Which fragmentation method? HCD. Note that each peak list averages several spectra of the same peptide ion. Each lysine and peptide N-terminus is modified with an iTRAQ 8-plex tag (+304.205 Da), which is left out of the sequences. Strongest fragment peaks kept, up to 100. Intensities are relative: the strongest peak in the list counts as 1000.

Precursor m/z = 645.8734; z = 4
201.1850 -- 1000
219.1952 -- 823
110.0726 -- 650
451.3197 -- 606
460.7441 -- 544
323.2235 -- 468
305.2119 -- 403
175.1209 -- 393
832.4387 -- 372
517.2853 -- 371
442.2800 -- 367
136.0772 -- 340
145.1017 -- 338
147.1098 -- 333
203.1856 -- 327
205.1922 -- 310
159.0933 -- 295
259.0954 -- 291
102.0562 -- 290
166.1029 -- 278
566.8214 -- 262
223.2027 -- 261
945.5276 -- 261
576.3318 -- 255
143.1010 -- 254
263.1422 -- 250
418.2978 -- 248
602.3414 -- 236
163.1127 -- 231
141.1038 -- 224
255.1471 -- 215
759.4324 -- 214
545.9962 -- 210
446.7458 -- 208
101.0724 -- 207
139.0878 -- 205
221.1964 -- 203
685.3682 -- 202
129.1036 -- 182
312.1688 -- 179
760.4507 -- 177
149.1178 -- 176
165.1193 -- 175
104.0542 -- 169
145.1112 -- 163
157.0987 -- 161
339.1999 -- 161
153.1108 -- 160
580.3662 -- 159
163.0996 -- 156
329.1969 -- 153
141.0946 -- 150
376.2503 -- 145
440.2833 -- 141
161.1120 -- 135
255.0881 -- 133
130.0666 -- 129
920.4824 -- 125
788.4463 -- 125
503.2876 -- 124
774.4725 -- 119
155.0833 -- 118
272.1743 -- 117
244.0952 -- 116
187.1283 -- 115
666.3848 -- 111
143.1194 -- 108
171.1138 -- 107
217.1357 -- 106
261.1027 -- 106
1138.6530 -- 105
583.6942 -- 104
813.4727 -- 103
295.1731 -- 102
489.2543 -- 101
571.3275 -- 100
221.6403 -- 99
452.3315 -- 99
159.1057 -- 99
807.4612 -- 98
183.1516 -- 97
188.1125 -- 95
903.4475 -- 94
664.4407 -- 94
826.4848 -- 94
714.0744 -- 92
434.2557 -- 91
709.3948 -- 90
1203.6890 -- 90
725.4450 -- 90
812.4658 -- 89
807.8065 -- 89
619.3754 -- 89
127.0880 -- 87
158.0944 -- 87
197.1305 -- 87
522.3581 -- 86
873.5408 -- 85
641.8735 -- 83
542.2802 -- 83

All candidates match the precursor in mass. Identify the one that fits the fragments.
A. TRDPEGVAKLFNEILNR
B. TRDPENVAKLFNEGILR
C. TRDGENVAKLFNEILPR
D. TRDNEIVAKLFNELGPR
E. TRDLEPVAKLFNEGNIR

Answer: D

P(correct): 99%
Assigned peaks:
immonium E	102.0562
y1-17	158.0944
y1	175.1209
y4^2	221.6403
y2-17	255.1471
y2	272.1743
whole tag	305.2119
y3-17	312.1688
y3	329.1969
b3^2	339.1999
y4	442.2800
b5^2	460.7441
b6^2	517.2853
b9^3	545.9962
b7^2	566.8214
y5	571.3275
b10^3	583.6942
b8^2	602.3414
y6	685.3682
y11^2	774.4725
y7	832.4387
b5-17	903.4475
b5	920.4824
y8	945.5276
b8	1203.6890